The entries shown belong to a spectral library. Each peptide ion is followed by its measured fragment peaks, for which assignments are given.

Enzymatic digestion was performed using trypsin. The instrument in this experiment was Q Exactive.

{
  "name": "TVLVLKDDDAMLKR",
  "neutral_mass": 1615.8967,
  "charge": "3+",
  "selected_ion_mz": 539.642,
  "peaks": [[101.070, 15], [102.056, 5], [104.053, 4, "imm M"], [110.072, 3], [120.082, 12], [127.087, 1], [128.107, 7], [129.103, 62], [130.087, 2], [136.076, 10], [147.113, 4], [155.118, 3], [171.113, 1], [173.093, 4], [173.129, 100, "a2"], [175.120, 22, "y1"], [185.166, 27, "int. VL-CO"], [201.124, 27, "b2"], [213.160, 20, "int. VL"], [226.118, 2], [242.187, 6, "int. LK"], [303.215, 5, "y2"], [314.208, 5, "b3"], [315.177, 3], [416.299, 9, "y3"], [474.189, 2], [537.766, 2, "y9-NH3(2+)"], [547.340, 5, "y4"], [547.781, 2], [603.328, 2], [618.376, 19, "y5"], [652.855, 3], [733.406, 13, "y6"], [848.429, 15, "y7"], [946.435, 2, "y8-NH3"], [963.459, 49, "y8"], [966.457, 2], [1091.553, 37, "y9"], [1204.625, 26], [1416.799, 5, "y12"]]
}
Match probability: 99%

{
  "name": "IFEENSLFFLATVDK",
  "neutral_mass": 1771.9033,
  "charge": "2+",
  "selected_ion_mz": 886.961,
  "peaks": [[102.054, 10, "imm E"], [112.065, 10], [120.081, 100, "imm F"], [129.103, 14, "y1-H2O"], [130.087, 7, "y1-NH3"], [143.118, 7], [147.113, 17, "y1"], [159.092, 33], [171.113, 33], [226.119, 8], [227.102, 10], [233.165, 86, "a2"], [249.122, 17, "int. FE-CO"], [259.093, 7, "int. EE"], [260.197, 7], [261.160, 50, "b2"], [262.140, 37, "y2"], [277.118, 23, "int. FE"], [288.119, 12], [300.155, 39], [319.107, 7], [356.145, 24], [361.209, 7, "y3"], [371.101, 11], [390.200, 9, "b3"], [408.231, 7, "int. LFF"], [428.123, 21], [455.213, 11], [459.257, 39], [462.256, 31, "y4"], [533.293, 34, "y5"], [538.253, 8], [646.376, 11, "y6"], [754.334, 8], [782.410, 7], [789.393, 22], [793.443, 19, "y7"], [940.502, 13, "y8"], [1001.467, 51], [1384.669, 10]]
}
Match probability: 99%

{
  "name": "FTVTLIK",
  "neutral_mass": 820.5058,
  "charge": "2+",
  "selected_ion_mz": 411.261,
  "peaks": [[103.054, 2], [110.072, 8], [120.081, 100, "imm F"], [129.103, 12, "y1-H2O"], [130.065, 1], [130.086, 10, "y1-NH3"], [136.076, 8], [147.113, 17, "y1"], [157.616, 1], [158.093, 4], [173.129, 6, "int. TV-CO"], [175.120, 8], [176.107, 22], [183.114, 3, "int. TV-H2O"], [185.165, 10], [187.109, 3], [187.144, 3, "int. TL-CO"], [197.129, 2, "int. TL-H2O"], [201.124, 8, "int. TV"], [213.161, 3], [215.140, 7, "int. TL"], [221.129, 14, "a2"], [231.113, 2, "b2-H2O"], [249.124, 4, "b2"], [260.196, 14, "y2"], [284.161, 6, "int. TVT-H2O"], [290.153, 2], [296.197, 13, "int. VTL-H2O"], [302.172, 8, "int. TVT"], [314.207, 2, "int. VTL"], [317.176, 8], [373.282, 3, "y3"], [397.245, 6], [415.252, 2, "int. TVTL"], [474.331, 5, "y4"], [494.234, 8], [534.280, 2], [573.394, 4, "y5"], [607.315, 12], [674.444, 3, "y6"]]
}
Match probability: 99%